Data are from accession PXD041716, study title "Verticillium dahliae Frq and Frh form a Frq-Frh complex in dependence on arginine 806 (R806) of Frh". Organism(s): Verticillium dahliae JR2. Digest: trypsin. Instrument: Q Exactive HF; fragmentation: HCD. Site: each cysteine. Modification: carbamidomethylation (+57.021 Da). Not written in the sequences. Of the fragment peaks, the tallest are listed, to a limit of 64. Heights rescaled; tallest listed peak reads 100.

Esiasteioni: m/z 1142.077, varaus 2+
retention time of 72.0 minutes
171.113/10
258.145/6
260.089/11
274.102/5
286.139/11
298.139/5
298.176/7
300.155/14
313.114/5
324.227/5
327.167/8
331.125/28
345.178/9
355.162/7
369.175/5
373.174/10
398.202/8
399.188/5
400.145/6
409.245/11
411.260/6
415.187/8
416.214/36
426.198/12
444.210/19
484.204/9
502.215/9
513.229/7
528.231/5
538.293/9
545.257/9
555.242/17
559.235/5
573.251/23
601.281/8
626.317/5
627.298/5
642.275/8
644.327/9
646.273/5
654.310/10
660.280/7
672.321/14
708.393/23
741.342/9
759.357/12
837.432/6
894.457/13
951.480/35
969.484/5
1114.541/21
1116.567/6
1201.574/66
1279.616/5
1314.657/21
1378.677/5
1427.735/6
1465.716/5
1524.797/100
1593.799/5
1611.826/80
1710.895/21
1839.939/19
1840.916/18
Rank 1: ASDGIEVSPLISYGGEGLEYVK (99%)
Elemental formula: C102H159N23O36; Protein: UDP-N-acetylglucosamine diphosphorylase (BJF96_g807, A0A2J8F5S4); Species: Verticillium dahliae; Neutral mass: 2282.139 Da
Fragment assignments: y3 at 409.25 | y4 at 538.29 | y6 at 708.39 | y7 at 837.43 | y8 at 894.46 | y9 at 951.48 | y10 at 1114.54 | y11 at 1201.57 | y12 at 1314.66 | y13 at 1427.74 | y14 at 1524.80 | y15 at 1611.83 | y16 at 1710.90 | y17 at 1839.94 | b3 at 274.10 | b4 at 331.13 | b5 at 444.21 | b6 at 573.25 | b7 at 672.32 | b8 at 759.36 | b10 at 969.48 | b4-H2O at 313.11 | b5-H2O at 426.20 | b6-H2O at 555.24 | b7-H2O at 654.31 | b8-H2O at 741.34 | a5 at 416.21 | a6 at 545.26 | a7 at 644.33 | GI internal at 171.11 | SDG internal at 260.09 | DGI internal at 286.14 | SPL internal at 298.18 | GIE internal at 300.16 | PLI internal at 324.23 | SDGI internal at 373.17 | SPLI internal at 411.26